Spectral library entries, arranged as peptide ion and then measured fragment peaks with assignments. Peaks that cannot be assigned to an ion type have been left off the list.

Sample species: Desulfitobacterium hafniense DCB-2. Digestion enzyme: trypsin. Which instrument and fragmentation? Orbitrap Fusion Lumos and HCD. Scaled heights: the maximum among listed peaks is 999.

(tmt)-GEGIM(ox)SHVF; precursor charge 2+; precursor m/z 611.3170
[110.0721 999] (Imm-H)
[166.0874 24] (y1+)
[197.1048 220] (internal SH-CO)
[209.1412 99] (internal HV-CO)
[225.0999 86] (internal SH)
[230.1719 276] (whole tag)
[237.1364 73] (internal HV)
[265.1566 36] (y2+)
[287.1941 30] (b1+)
[324.1693 26] (internal SHV)
[388.2426 38] (a2+)
[402.2166 38] (y3+)
[416.2379 75] (b2+)
[470.2352 55] (b7-H2O++)
[473.2596 308] (b3+)
[479.2408 66] (b7++)
[558.3496 358] (a4+)
[579.3153 21] (prec-CH4SO++)
[586.3445 596] (b4+)
[669.3823 363] (b5-CH4SO+)
[733.3807 365] (b5+)
[756.4142 500] (b6-CH4SO+)
[792.4179 96] (a6+)
[802.4030 107] (b6-H2O+)
[820.4133 308] (b6+)
Conf.: 99%